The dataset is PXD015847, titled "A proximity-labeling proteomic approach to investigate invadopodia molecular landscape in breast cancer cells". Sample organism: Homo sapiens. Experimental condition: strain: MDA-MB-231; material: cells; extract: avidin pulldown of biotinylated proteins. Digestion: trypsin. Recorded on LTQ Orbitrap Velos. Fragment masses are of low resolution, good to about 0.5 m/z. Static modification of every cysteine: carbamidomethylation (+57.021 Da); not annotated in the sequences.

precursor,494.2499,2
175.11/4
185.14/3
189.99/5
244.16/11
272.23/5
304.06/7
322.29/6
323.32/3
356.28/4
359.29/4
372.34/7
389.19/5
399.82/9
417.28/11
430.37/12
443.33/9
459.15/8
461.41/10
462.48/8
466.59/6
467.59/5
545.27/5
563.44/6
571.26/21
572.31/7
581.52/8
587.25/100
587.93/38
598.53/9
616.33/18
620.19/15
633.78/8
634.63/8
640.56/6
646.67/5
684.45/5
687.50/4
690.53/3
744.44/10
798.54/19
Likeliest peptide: [Acetyl]-M[Oxidation]NLQAQPK
Match probability: 99%
Bond coverage: 6 of 7
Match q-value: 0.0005
Observed mass: 986.485 Da
Annotated peaks:
mz,ion
189.99,b_1
244.16,y_2
304.06,b_2
372.34,y_3
389.19,a_3
399.82,y_7^2+
417.28,b_3
443.33,y_4
545.27,b_4
571.26,y_5
572.31,y_5 M+1
616.33,b_5
684.45,y_6
744.44,b_6
798.54,y_7